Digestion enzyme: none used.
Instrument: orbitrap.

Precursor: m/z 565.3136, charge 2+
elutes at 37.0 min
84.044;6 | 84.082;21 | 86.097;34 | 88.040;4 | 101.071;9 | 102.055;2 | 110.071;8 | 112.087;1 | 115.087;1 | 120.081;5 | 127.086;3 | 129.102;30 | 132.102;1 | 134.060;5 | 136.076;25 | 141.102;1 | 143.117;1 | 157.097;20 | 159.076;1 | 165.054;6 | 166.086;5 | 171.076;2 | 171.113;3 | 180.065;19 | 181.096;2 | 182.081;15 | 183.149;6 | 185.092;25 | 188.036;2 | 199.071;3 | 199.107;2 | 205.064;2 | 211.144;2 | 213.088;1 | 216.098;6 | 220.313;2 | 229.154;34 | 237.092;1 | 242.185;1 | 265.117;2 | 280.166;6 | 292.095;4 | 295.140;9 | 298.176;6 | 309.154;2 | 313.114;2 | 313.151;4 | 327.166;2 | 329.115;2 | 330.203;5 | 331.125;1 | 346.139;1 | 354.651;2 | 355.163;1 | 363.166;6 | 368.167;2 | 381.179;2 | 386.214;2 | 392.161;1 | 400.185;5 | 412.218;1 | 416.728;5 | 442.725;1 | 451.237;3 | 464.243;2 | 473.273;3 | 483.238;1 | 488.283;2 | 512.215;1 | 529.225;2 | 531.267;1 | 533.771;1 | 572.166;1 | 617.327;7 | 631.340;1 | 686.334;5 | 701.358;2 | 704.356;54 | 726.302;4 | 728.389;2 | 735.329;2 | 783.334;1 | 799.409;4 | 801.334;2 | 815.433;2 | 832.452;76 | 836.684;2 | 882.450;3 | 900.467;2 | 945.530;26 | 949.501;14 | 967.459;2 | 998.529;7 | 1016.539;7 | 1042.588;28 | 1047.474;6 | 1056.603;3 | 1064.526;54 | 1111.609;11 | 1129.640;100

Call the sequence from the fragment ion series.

For precursor m/z 565.3136 and charge 2+: neutral mass 1128.613 Da.

y series, read from the C-terminus, beginning at water plus a proton (19.018):
y1 132.102: +113.084 = L/I
y 488.283: +356.181 = a gap that this step does not resolve
y 617.327: +129.044 = E
y 704.356: +87.029 = S
y 832.452: +128.096 = K
y 945.530: +113.078 = L/I
y 1042.588: +97.058 = P
What remains between the final y ion and the whole peptide (MH+)? 87.03 = S

From the N-terminus, the b series, with one proton (1.007) as its origin:
b2 185.092: +184.085 = possibly P + S (order not shown)
b3 298.176: +113.084 = L/I
b 998.529: +700.353 = a gap that this step does not resolve
Mass difference, last b ion to MH+ minus H2O: 113.08 = L/I

So far the sequence reads SPLKSE[356.181 Da]L, with masses in place of the unread parts. L = Leu or Ile.

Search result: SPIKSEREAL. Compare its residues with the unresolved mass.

356.181 Da is REA, whose residues add up to 356.181.
Total: 1128.614 Da calculated, 1128.613 Da from the precursor.

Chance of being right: 99%
Ions assigned:
y1: 132.102
y4: 488.283
y5: 617.327
y6: 704.356
y7: 832.452
y7++: 416.728
y8: 945.530
y8++: 473.273
y9: 1042.588
b2: 185.092
b3: 298.176
b8++: 464.243
b9: 998.529
b3-H2O: 280.166
a2: 157.097
imm. E-H2O: 84.044
imm. K-NH3: 84.082
imm. L/I: 86.097
imm. E: 102.055
imm. R-NH3: 112.087